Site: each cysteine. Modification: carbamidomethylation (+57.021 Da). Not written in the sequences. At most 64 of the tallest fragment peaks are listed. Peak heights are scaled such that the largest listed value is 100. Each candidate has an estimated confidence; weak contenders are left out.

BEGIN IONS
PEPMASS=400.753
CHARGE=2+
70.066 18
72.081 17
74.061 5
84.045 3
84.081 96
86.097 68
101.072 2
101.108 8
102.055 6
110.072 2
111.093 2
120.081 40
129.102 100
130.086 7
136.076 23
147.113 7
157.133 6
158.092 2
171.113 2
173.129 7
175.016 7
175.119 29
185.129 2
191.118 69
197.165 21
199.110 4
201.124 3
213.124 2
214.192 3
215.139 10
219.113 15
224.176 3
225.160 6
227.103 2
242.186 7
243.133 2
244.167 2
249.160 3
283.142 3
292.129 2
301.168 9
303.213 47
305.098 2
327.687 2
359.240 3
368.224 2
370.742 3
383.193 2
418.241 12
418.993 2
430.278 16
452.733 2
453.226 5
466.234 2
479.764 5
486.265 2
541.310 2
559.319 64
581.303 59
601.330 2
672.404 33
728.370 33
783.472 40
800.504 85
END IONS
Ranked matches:
1. KIEAAIR 99%
Mods: none
Theoretical neutral mass: 799.4916 Da
Intensity explained: 42%
Backbone bonds with an ion: 5 of 6
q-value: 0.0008
Order taken from the database: A5-I6
Fragment ions:
* 84.081 = imm K-17
* 800.504 = prec
* 86.097 = imm L/I
* 559.319 = y5
* 672.404 = y6
* 175.119 = y1
* 430.278 = y4
* 101.108 = a1
* 242.186 = b2
* 102.055 = imm E
* 225.160 = b2-17
* 214.192 = a2
* 224.176 = b2-18
* 359.240 = y3
* 84.045 = imm E-18
* 541.310 = y5-18
* 158.092 = y1-17
* 213.124 = b4-17^2

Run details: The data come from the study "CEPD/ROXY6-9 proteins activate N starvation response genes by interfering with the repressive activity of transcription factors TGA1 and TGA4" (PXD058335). Species of origin: Arabidopsis thaliana. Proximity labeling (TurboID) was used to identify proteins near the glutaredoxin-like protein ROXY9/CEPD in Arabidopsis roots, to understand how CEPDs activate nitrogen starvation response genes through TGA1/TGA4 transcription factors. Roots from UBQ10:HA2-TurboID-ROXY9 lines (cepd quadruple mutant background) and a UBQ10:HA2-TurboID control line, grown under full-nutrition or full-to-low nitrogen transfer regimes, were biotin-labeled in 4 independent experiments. Experimental condition: strain: Col-0; material: root; treatment: biotin 150 µM, 1 h; extract: streptavidin pull-down of biotinylated proteins. The proteins had been digested by trypsin. Acquisition was done on Q Exactive HF. These are deconvoluted peaks, so an ion of higher charge, the precursor included, can appear at its 1+ m/z.